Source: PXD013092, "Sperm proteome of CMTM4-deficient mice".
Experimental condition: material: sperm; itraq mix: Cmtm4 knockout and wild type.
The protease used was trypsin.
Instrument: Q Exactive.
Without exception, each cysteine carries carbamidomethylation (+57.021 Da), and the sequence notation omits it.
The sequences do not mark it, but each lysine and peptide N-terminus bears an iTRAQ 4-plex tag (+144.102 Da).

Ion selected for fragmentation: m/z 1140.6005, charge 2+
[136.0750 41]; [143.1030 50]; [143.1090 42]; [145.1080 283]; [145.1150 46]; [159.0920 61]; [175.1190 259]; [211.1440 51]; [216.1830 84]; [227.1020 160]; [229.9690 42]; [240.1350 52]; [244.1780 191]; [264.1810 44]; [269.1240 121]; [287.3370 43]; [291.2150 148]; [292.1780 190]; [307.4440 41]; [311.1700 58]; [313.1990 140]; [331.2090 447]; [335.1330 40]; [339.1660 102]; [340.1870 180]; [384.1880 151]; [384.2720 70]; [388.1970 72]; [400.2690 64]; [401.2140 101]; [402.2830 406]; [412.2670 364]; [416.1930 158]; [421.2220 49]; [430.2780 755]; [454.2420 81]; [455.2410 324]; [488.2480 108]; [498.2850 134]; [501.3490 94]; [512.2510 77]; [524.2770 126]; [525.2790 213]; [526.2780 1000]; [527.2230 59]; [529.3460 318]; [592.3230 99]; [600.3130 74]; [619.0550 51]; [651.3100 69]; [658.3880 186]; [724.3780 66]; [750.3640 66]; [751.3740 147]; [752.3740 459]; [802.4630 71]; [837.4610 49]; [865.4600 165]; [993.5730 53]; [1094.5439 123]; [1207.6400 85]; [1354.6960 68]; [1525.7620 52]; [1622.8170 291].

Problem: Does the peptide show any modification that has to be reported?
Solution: No, nothing to report.

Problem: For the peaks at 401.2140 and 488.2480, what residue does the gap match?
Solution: gap=87.0340; residue=serine (S); residue mass=87.0320

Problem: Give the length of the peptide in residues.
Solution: Residue count: 20.

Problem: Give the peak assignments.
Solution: [(175.1190, "y1"), (401.2140, "y3"), (488.2480, "y4"), (651.3100, "y5"), (1094.5439, "y10"), (1207.6400, "y11"), (1354.6960, "y12"), (1525.7620, "y14"), (1622.8170, "y15"), (244.1780, "b1"), (331.2090, "b2"), (430.2780, "b3"), (529.3460, "b4"), (658.3880, "b5"), (384.1880, "y3-NH3"), (313.1990, "b2-H2O"), (412.2670, "b3-H2O"), (216.1830, "a1"), (402.2830, "a3"), (501.3490, "a4"), (227.1020, "int(EP)"), (269.1240, "int(PGN)"), (416.1930, "int(PGNF)"), (600.3130, "int(PGNFIA)"), (136.0750, "imm(Y)"), (145.1080, "intact tag")]

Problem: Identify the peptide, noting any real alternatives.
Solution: VSVVEPGNFIAATSLYSPER
Estimated confidence: 99%
Other possibilities: none

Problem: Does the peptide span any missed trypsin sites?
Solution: None.

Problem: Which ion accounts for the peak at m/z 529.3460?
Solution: m/z 529.3460 is assigned as b4, that is, the first 4 residues (VSVV), charge 1+.

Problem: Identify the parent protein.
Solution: D-beta-hydroxybutyrate dehydrogenase, mitochondrial (Bdh1, Q80XN0), residues 233 to 252.